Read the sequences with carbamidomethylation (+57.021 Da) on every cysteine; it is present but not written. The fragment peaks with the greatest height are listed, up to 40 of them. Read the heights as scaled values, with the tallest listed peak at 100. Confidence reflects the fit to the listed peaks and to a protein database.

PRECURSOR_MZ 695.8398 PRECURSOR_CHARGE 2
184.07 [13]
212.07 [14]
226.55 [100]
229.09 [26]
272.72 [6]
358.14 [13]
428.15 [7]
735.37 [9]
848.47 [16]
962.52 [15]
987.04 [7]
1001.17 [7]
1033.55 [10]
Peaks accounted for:
* 735.37 = y6
* 848.47 = y7 +L
* 962.52 = y8 +N
* 1033.55 = y9 +A
* 229.09 = b2 +NN
* 358.14 = b3 +E
* 212.07 = b2-NH3
Call: NNEANLNFNNVK
Chance of being right: 90%
Molecular formula: C58H91N19O21
Precursor mass error: +1.0 ppm
Share of listed intensity explained: 43%
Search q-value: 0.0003
Neutral mass: 1389.665 Da
Order not fixed by the main ion series: N7-K12

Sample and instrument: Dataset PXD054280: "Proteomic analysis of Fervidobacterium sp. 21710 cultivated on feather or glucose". Cleaved with trypsin. MS instrument: Orbitrap Exploris 480.